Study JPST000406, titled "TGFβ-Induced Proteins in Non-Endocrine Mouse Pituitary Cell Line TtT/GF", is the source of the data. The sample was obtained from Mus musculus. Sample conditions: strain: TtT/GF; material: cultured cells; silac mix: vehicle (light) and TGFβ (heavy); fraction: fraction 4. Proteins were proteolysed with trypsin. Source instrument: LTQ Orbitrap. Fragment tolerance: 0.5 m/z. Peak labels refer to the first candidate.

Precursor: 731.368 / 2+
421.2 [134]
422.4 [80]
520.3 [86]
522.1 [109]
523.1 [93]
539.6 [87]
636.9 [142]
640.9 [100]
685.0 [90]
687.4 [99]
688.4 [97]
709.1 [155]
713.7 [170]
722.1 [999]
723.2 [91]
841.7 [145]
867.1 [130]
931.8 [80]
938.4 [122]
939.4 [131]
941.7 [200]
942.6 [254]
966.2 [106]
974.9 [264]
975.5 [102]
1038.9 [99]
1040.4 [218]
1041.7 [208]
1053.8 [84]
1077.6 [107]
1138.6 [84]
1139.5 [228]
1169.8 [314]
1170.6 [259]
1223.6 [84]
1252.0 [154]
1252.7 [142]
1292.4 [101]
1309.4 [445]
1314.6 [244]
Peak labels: 841.7: y7, 942.6: y8, 1041.7: y9, 1170.6: y10, 421.2: b3, 520.3: b4, 1309.4: b11, 722.1: p-H2O++
Likeliest peptide: YQEVTNNLEFAK[Label:13C(6)]
ID confidence: 0.60
Other candidates: none of these 0.40
Neutral mass: 1460.721 Da